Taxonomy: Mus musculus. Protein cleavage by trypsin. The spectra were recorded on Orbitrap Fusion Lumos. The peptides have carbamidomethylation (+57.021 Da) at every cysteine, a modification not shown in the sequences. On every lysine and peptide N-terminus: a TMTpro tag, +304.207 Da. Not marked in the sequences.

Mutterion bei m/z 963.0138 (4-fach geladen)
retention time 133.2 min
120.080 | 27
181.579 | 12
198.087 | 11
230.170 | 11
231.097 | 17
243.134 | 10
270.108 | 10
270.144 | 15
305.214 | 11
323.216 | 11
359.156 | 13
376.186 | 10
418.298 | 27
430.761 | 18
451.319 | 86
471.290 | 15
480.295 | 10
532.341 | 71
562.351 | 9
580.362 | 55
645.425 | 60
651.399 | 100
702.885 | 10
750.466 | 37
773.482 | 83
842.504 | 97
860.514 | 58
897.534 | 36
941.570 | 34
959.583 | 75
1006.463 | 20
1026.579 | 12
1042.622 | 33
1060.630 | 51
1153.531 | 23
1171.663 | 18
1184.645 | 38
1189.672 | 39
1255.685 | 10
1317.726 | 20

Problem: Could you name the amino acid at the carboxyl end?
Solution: Lysine, K.

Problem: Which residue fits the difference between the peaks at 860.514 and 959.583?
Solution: The step is 99.069; valine (V) has residue mass 99.068 and matches it.

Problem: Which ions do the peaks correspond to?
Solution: imm. F (120.080); internal TE (231.097); internal LE (243.134); tag ion (305.214); internal TEQ (359.156); internal DFL (376.186); b1 (418.298); y1 (451.319); b2 (532.341); y2-H2O (562.351); y2 (580.362); b3 (645.425); y3 (651.399); y4 (750.466); b4 (773.482); b5-H2O (842.504); b5 (860.514); y5 (897.534); b6-H2O (941.570); b6 (959.583); y6 (1026.579); b7-H2O (1042.622); b7 (1060.630); b8-H2O (1171.663); y8 (1184.645); b8 (1189.672); y9 (1255.685); b9 (1317.726)

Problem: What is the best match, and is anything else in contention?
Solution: LNLQSVTEQSSLEDFLATAELAGTEFVAEK, 99%

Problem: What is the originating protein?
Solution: Large subunit GTPase 1 homolog (Lsg1, Q3UM18), residues 48 to 77.

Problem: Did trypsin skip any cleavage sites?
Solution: No.

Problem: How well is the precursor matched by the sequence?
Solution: Error in ppm: +0.8 (calculated m/z 963.0130).

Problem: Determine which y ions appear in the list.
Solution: y1, y2, y3, y4, y5, y6, y8 and y9.